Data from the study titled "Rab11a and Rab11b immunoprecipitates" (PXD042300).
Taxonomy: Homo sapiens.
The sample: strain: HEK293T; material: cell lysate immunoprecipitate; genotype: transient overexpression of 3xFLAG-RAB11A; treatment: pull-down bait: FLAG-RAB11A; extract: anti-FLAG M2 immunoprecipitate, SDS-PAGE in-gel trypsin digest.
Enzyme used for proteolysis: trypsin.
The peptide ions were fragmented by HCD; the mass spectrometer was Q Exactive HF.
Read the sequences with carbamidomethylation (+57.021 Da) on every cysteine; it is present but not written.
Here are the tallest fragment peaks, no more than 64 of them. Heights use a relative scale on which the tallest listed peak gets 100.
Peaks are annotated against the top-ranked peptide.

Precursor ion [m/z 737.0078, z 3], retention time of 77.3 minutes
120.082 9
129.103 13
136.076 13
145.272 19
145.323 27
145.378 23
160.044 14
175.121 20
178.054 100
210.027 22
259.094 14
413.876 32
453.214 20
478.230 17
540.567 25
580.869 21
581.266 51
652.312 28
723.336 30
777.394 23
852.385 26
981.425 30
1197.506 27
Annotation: 175.121 y1 +R; 453.214 y3 +YD; 581.266 y4 +Q; 652.312 y5 +A; 723.336 y6 +A; 852.385 y7 +E; 981.425 y8 +E; 1197.506 y10 +SE; 259.094 int(EE); 136.076 immonium Y
Candidate: (+42.01)-VEKEEAGGGISEEEAAQYDR, 90%
Monoisotopic mass: 2207.9819 Da | Mass error: +8.9 ppm | Explained intensity: 43% | Protein match: SUMO-activating enzyme subunit 1 (SAE1, Q9UBE0) | Protein positions: 2-21 | Species: Homo sapiens | Observed mass: 2208.002 Da